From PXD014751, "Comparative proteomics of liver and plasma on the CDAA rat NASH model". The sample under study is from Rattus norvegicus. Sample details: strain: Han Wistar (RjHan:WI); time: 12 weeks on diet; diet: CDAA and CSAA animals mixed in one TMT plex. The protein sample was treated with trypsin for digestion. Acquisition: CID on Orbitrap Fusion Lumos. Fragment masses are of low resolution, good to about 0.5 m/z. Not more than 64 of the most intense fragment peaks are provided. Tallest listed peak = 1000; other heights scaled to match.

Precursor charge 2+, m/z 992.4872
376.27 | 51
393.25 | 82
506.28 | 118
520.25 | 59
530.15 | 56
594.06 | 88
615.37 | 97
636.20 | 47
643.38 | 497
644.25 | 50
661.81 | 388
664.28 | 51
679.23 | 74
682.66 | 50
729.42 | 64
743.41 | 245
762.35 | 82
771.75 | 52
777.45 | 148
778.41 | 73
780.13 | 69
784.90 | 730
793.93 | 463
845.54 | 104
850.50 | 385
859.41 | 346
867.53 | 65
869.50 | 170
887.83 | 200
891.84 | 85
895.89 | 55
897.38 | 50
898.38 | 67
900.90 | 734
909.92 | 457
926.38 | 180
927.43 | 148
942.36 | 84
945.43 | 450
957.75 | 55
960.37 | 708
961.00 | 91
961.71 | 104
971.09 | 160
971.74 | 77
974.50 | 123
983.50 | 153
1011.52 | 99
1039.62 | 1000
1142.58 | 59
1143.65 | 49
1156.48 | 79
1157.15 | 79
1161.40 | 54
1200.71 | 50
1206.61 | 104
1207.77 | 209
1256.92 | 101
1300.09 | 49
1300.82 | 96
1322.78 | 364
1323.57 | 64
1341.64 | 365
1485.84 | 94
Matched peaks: 777.45 (y6), 945.43 (y8 +PA), 1341.64 (y12), 393.25 (b1 +[+229.1629]-Y), 506.28 (b2 +L), 643.38 (b3 +H), 869.50 (b5 +PE), 926.38 (b6 +G), 1039.62 (b7 +L), 1207.77 (b9 +PA), 1322.78 (b10 +D), 661.81 (b10++), 1485.84 (b11 +Y), 743.41 (b11++), 793.93 (b12++ +T), 859.41 (b13++ +M), 909.92 (b14++ +T), 615.37 (a3), 898.38 (a6), 1011.52 (a7), 983.50 (precursor-H2O++), 778.41 (y6 13C)
Best candidate: [+229.1629]-YLHPEGLPADYTMTF
Confidence in the match: 99%
Not ruled out: none
Modified residues: a TMT 6/10/11-plex tag on the N-terminus; Elemental formula: C90[13C]4H135N18[15N]O26S; Matched intensity: 52%; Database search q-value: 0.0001; Neutral mass: 1982.960 Da; Peptide ends: one end was not made by the enzyme; Residues whose order the peaks leave open: P4-E5, P8-A9